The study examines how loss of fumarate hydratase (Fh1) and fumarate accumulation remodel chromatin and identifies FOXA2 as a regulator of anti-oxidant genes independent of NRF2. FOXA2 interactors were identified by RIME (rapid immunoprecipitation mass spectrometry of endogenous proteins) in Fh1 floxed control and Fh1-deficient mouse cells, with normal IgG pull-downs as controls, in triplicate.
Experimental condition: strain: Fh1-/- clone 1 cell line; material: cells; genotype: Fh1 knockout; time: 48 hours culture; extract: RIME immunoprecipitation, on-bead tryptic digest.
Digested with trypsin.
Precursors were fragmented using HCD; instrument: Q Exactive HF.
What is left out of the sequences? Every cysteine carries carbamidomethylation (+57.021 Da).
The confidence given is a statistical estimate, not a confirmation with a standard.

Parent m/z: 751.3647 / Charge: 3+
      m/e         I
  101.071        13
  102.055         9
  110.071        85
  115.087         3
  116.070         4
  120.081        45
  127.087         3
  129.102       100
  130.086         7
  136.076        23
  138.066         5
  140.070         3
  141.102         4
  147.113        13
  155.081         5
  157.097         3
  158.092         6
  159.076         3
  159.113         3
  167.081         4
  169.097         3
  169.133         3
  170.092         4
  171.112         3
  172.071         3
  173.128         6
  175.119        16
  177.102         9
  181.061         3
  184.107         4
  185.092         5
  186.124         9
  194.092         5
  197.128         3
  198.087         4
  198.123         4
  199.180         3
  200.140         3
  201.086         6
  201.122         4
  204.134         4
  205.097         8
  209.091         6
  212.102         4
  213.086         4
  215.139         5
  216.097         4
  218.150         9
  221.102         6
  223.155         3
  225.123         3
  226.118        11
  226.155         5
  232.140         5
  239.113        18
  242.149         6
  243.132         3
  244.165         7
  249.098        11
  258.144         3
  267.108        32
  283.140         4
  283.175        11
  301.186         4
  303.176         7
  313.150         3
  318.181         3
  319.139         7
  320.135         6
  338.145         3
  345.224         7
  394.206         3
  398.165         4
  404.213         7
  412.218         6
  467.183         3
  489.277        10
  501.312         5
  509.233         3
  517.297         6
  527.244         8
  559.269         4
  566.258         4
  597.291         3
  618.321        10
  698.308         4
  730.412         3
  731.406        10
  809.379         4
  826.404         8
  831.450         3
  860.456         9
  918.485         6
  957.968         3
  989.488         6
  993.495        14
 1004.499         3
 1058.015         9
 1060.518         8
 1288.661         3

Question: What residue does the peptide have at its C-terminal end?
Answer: R (arginine).

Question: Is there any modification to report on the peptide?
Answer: No, none.

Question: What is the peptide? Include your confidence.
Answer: HEAEVQRDNLAEELESVAGR
Posterior probability: 99%

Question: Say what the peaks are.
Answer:
  101.07 immonium Q
  102.06 immonium E
  110.07 immonium H
  158.09 y1-NH3
  175.12 y1
  232.14 y2
  239.11 a2
  249.10 b2-H2O
  258.14 internal-SVA
  267.11 b2
  303.18 y3
  320.14 b3-H2O
  338.15 b3
  467.18 b4
  489.28 y5
  566.26 b5
  618.32 y6
  731.41 y7
  809.38 b14-NH3 2+
  957.97 y17 2+
  989.49 y9
  993.50 y18 2+
  1058.02 y19 2+
  1060.52 y10

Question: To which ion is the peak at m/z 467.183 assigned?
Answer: The ion at m/z 467.183 is b4, corresponding to the first 4 residues (HEAE), charge 1+.